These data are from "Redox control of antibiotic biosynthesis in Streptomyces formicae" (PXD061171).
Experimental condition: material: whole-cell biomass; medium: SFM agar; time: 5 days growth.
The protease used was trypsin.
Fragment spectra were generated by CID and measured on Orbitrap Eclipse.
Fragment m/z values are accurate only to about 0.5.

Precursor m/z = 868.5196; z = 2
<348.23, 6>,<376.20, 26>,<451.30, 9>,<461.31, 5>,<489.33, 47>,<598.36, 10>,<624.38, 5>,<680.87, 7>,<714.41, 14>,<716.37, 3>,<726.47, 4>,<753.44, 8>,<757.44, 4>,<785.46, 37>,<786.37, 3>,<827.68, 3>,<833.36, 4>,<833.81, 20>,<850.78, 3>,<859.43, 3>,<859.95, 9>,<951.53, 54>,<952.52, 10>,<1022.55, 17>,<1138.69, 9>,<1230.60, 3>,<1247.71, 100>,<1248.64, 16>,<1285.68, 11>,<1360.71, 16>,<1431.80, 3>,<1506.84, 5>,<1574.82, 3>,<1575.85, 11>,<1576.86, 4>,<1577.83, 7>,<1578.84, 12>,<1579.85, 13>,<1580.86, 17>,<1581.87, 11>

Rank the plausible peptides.
[TMTpro]-ALPQAPQQFK[TMTpro]
Probability: 99%

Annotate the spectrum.
348.23 a1+, 376.20 b1+, 451.30 y1+, 461.31 a2+, 489.33 b2+, 598.36 y2+, 624.38 y8++, 680.87 y9++, 714.41 b4+, 726.47 y3+, 757.44 a5+, 785.46 b5+, 786.37 b5+ isotope, 859.43 precursor-H2O++, 951.53 y5+, 952.52 y5+ isotope, 1022.55 y6+, 1138.69 b8+, 1230.60 y8-NH3+, 1247.71 y8+, 1248.64 y8+ isotope, 1285.68 b9+, 1360.71 y9+

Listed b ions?
b1, b2, b4, b5, b8 and b9.

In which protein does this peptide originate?
Aspartate--tRNA ligase (aspS, A0ABY3WCB5), residues 193 to 202.